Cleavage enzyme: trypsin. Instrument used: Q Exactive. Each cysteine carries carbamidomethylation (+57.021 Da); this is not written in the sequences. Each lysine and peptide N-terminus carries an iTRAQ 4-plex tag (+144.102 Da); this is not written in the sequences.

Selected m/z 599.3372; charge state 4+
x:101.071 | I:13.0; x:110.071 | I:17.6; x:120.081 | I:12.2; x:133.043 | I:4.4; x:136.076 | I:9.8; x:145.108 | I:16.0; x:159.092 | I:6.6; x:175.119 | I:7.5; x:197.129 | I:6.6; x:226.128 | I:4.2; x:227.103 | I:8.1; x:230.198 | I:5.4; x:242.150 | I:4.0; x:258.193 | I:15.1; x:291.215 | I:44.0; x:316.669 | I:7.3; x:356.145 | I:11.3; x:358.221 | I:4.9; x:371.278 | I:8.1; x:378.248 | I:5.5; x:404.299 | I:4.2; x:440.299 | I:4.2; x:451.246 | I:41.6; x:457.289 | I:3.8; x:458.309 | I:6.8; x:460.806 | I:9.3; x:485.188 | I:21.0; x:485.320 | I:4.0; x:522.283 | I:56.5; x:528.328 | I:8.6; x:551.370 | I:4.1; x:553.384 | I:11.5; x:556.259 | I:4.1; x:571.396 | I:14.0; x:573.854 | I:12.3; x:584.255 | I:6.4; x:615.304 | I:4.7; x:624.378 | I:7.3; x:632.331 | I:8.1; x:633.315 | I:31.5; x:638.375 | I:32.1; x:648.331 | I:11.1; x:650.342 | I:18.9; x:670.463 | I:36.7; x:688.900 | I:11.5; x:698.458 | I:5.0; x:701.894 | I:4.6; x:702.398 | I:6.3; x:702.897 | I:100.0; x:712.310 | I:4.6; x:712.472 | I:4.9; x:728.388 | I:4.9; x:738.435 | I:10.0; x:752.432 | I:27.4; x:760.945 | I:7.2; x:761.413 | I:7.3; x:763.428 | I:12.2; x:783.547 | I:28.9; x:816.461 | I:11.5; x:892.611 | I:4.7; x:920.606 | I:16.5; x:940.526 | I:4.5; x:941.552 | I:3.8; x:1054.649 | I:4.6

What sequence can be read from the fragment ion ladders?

For the precursor at m/z 599.3372 in charge state 4+, the neutral mass is 2393.320 Da.

With water plus a proton (19.018) as the starting point, the y ladder from the C-terminus reads:
y1 291.215: +272.197 = K(+144.10)
y2 451.246: +160.031 = C(+57.02)
y3 522.283: +71.037 = A
y4 650.342: +128.059 = Q
y5 763.428: +113.086 = L/I
MH+ exceeds the last y ion by 1630.90, corresponding to a gap (residues unknown)

For the b series, read from the N-terminus and start from a proton (1.007):
b1 258.193: +257.186 = L/I with the terminal +144.10
b2 371.278: +113.085 = L/I
b3 458.309: +87.031 = S
b4 571.396: +113.087 = L/I
b5 670.463: +99.067 = V
b6 783.547: +113.084 = L/I
b7 920.606: +137.059 = H

The complement of y 763.428 lies 711.30 from b 920.606: a gap (residues unknown)

Partial sequence: LLSLVLH{711.30}LQACK. Read L as L or I.

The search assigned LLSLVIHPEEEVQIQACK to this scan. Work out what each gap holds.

711.30 Da is PEEEVQ, whose residues add up to 711.308.
Peptide mass: 2393.323 Da (calculated).

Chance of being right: 99%
Explained peaks:
- immonium Q, 101.071
- immonium H, 110.071
- immonium C(cam), 133.043
- whole tag, 145.108
- y2++, 226.128
- internal PE, 227.103
- a1+, 230.198
- internal QI, 242.150
- b1+, 258.193
- y1+, 291.215
- internal PEE, 356.145
- b2+, 371.278
- b3-H2O+, 440.299
- y2+, 451.246
- b3+, 458.309
- b7++, 460.806
- internal PEEE, 485.188
- y3+, 522.283
- b4-H2O+, 553.384
- b4+, 571.396
- b9++, 573.854
- internal PEEEV, 584.255
- y4-H2O+, 632.331
- y4-NH3+, 633.315
- b10++, 638.375
- y4+, 650.342
- b5+, 670.463
- b11++, 702.897
- b12++, 752.432
- y5+, 763.428
- b6+, 783.547
- b13++, 816.461
- a7+, 892.611
- b7+, 920.606